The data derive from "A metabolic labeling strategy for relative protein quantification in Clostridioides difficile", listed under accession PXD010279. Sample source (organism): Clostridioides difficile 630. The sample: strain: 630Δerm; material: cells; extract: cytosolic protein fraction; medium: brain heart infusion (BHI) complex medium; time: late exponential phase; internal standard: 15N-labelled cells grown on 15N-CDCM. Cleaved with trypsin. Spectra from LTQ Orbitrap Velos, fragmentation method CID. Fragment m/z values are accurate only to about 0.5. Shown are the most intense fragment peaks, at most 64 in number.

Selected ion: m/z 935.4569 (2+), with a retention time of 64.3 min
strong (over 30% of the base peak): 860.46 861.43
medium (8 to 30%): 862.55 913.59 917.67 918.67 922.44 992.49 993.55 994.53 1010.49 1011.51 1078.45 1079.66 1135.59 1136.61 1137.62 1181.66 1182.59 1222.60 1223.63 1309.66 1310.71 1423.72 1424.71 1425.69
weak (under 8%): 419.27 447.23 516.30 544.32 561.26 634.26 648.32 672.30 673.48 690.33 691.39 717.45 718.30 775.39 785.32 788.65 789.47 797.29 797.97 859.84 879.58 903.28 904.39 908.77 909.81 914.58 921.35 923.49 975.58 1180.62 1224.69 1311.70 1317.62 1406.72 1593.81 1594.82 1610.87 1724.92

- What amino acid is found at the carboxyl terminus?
  It is lysine (K).

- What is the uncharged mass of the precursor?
  Neutral mass = 2 × (m/z − 1.00728) = 1868.899 Da.

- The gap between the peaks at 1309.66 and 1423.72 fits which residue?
  Subtraction gives 114.06, which matches the residue mass of asparagine (N) (114.04).

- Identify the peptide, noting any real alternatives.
  LYGLNSSGFAPENMELK
How sure: secure

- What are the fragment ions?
  a4	419.27
b4	447.23
b5-NH3	544.32
b5	561.26
y5	634.26
b6	648.32
b7-H2O	717.45
b8-NH3	775.39
y7	860.46
y7 M+1	861.43
b9-NH3	922.44
b9-NH3 M+1	923.49
b10-H2O	992.49
b10-NH3	993.55
b10-NH3 M+1	994.53
b10	1010.49
b10 M+1	1011.51
y9	1078.45
y10	1135.59
y10 M+1	1136.61
y11	1222.60
y11 M+1	1223.63
y12	1309.66
y12 M+1	1310.71
y13-NH3	1406.72
y13	1423.72
y13 M+1	1424.71
b15	1610.87

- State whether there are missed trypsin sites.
  Zero missed sites.

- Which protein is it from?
  Glutathione hydrolase proenzyme (ggt, Q18C54), residues 82 to 98.

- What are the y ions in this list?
  y5, y7, y9, y10, y11, y12 and y13.